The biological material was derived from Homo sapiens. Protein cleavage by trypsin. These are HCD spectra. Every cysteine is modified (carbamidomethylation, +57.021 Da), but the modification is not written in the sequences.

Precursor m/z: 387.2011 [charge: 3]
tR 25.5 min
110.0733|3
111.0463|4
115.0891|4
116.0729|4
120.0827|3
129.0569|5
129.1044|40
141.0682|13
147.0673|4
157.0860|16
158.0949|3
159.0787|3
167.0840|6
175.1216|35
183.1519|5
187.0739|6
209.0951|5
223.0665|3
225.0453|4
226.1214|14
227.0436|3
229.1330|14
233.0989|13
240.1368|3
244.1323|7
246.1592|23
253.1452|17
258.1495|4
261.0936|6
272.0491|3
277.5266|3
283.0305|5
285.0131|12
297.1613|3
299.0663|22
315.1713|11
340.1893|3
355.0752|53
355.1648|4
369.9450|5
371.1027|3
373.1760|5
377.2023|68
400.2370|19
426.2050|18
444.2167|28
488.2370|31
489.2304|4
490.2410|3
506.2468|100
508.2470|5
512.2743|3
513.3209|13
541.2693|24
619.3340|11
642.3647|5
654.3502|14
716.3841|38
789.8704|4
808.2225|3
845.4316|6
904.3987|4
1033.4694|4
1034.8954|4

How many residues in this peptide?
Its length is 10 residues.

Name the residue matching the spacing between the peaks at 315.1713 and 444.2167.
Gap of 129.0454 observed, consistent with residue mass 129.0426 for glutamate (E).

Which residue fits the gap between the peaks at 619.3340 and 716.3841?
Delta = 97.0501; match: proline (P) (residue mass 97.0528).

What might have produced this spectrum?
ADKEPLEMAR (99%)

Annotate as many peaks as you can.
y1-NH3 158.09; a2 159.08; y1 175.12; b2 187.07; y2-NH3 229.13; int. EM-CO 233.10; int. KE-H2O 240.14; int. DK 244.13; y2 246.16; int. KE 258.15; int. EM 261.09; b3-H2O 297.16; b3 315.17; int. EPL 340.19; int. DKE-H2O 355.16; int. DKE 373.18; y3 377.20; b4-H2O 426.21; b4 444.22; y4-H2O 488.24; y4 506.25; b5 541.27; y5 619.33; b6 654.35; y6 716.38; y7 845.43